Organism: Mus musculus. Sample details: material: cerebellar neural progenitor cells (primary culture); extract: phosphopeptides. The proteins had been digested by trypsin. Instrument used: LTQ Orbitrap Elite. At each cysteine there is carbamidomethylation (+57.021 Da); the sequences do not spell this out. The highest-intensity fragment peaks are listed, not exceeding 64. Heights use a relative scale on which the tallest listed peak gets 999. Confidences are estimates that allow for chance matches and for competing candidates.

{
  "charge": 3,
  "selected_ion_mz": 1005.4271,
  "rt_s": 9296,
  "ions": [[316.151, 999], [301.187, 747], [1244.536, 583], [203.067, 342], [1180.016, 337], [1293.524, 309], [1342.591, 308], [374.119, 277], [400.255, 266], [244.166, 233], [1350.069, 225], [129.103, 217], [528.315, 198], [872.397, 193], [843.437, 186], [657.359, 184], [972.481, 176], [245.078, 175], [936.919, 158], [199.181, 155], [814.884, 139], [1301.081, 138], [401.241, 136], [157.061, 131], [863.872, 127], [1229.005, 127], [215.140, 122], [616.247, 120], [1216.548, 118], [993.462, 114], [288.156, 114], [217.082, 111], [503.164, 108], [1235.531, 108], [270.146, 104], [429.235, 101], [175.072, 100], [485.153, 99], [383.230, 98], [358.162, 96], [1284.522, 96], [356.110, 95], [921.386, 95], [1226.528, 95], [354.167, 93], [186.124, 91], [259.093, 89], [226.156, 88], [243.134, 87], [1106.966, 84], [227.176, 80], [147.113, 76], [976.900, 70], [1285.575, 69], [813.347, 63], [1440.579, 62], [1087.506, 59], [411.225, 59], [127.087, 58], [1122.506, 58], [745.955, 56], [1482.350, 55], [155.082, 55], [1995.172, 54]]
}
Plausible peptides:
  SDLIEDEELEDTGKGS(+79.97)EDEWEQVGPK (99%)
Modified residues: phosphorylation on S16
Elemental formula: C123H189N30O56P
Calculated monoisotopic mass: 3013.2601 Da
Intensity explained: 91%
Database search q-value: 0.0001
From protein: Ubiquitin carboxyl-terminal hydrolase 10 (Usp10, P52479)
Neutral mass: 3013.259 Da
Order not fixed by the main ion series: S1-D2, D6-E7, E8-E10, G13-K14, G15-S16
Peak labels: 316.151 b3, 301.187 y3, 1244.536 y22-H3PO4 2+, 203.067 b2, 1180.016 y21-H3PO4 2+, 1293.524 y22 2+, 1342.591 y12-H3PO4, 374.119 int(EDE), 400.255 y4, 244.166 y2, 1350.069 y23 2+, 129.103 y1-H2O, 528.315 y5, 872.397 y16-H3PO4 2+, 843.437 y7, 657.359 y6, 972.481 y8, 245.078 int(ED), 936.919 y17-H3PO4 2+, 199.181 int(LI-CO), 814.884 y15-H3PO4 2+, 1301.081 y23-H3PO4 2+, 401.241 a4, 863.872 y15 2+, 1229.005 y21 2+, 215.140 int(IE-CO), 1216.548 y10, 993.462 y18-H3PO4 2+, 288.156 a3, 217.082 int(DT), 503.164 int(EDEE), 429.235 b4, 175.072 a2, 383.230 y4-NH3, 358.162 int(IED), 1284.522 y22-H2O 2+, 356.110 int(EDE-H2O), 921.386 y16 2+, 186.124 int(GK), 259.093 int(EE), 226.156 y2-H2O, 243.134 int(IE), 1106.966 y19 2+, 227.176 int(LI), 147.113 y1, 976.900 y17-H2O 2+, 1285.575 y11-H3PO4, 813.347 y14 2+, 1440.579 y12, 1087.506 y9, 411.225 b4-H2O, 127.087 int(GP-CO), 1122.506 y20-H3PO4 2+, 155.082 int(GP)